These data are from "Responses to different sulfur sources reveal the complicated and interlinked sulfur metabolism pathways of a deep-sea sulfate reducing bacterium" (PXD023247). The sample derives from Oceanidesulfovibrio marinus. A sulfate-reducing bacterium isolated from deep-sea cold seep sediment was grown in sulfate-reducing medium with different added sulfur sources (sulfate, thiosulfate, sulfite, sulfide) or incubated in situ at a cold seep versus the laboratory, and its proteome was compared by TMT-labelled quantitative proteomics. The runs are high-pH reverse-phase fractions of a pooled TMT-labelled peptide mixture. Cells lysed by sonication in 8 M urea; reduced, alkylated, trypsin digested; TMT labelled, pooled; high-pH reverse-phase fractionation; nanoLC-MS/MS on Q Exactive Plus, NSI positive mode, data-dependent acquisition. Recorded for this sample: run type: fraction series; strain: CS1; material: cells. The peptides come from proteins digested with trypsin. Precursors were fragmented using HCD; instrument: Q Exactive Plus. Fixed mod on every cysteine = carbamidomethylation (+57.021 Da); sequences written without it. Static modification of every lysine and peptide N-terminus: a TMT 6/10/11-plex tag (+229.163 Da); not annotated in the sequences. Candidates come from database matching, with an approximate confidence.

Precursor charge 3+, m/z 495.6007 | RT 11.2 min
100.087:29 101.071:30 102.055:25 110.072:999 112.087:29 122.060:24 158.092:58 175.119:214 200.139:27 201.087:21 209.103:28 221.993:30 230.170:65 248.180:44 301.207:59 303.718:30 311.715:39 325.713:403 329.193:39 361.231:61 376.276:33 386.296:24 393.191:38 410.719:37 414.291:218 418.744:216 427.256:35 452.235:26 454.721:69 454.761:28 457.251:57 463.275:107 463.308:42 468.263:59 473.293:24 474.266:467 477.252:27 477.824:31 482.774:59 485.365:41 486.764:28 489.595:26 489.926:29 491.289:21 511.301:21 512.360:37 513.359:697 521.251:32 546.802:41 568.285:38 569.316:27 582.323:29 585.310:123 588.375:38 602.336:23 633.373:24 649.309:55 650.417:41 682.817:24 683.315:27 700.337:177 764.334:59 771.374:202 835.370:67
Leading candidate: AIVHADQQAM(ox)R (confidence 99%)
PTMs: oxidation on M10; Chemical formula: C59[13C]4H106N19[15N]O19S; Error: +2.3 ppm; Matched intensity: 81%; Backbone bonds with an ion: 10 of 10; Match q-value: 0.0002; Precursor neutral mass: 1483.780 Da; Residues the ladder does not order: none
Ions assigned: [(101.071, "Q immonium"), (110.072, "H immonium"), (112.087, "R-17 immonium"), (158.092, "y1-17"), (175.119, "y1"), (209.103, "internal HA"), (230.170, "intact tag"), (301.207, "b1"), (325.713, "b4^2+"), (329.193, "y3-64"), (361.231, "b5^2+"), (386.296, "a2"), (393.191, "y3"), (414.291, "b2"), (418.744, "b6^2+"), (457.251, "y4-64"), (474.266, "p-64^3+"), (482.774, "b7^2+"), (485.365, "a3"), (489.595, "p-18^3+"), (489.926, "p-17^3+"), (513.359, "b3"), (521.251, "y4"), (546.802, "b8^2+"), (582.323, "b9^2+"), (585.310, "y5-64"), (649.309, "y5"), (650.417, "b4"), (700.337, "y6-64"), (764.334, "y6"), (771.374, "y7-64"), (835.370, "y7")]